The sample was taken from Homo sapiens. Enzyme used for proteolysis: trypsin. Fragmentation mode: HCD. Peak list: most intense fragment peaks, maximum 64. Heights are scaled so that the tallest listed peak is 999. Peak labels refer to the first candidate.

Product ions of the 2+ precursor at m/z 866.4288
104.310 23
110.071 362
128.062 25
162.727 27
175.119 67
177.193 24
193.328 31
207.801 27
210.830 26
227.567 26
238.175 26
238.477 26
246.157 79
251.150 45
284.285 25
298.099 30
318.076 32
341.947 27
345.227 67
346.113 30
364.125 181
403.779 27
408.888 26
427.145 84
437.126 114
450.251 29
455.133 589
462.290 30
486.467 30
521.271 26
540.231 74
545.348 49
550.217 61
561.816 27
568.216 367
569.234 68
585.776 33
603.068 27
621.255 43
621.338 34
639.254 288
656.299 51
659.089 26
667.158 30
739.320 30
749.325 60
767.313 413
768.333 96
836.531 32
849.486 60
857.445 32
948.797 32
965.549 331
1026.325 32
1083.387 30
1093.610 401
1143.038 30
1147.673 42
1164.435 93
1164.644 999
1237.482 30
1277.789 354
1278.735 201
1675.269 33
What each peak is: 110.07: imm H | 175.12: y1+ | 246.16: y2+ | 251.15: int(HL) | 318.08: b2+ | 345.23: y3+ | 427.15: a3+ | 437.13: b3-H2O+ | 455.13: b3+ | 545.35: y5+ | 550.22: b4-H2O+ | 568.22: b4+ | 621.26: b5-H2O+ | 621.34: int(PSHTVV) | 639.25: b5+ | 739.32: a6+ | 767.31: b6+ | 965.55: y9+ | 1093.61: y10+ | 1164.64: y11+
ID: (+42.01)-DC(+57.02)HLAQVPSHTVVAR - high
PTMs: acetylation on the N-terminus and carbamidomethylation on C2
Formula: C73H118N24O23S
Theoretical neutral mass: 1730.8522 Da
Explained intensity: 67%
Bond coverage: 9 of 14
Protein: Serotransferrin (TF, P02787)
Organism: Homo sapiens
Neutral mass: 1730.843 Da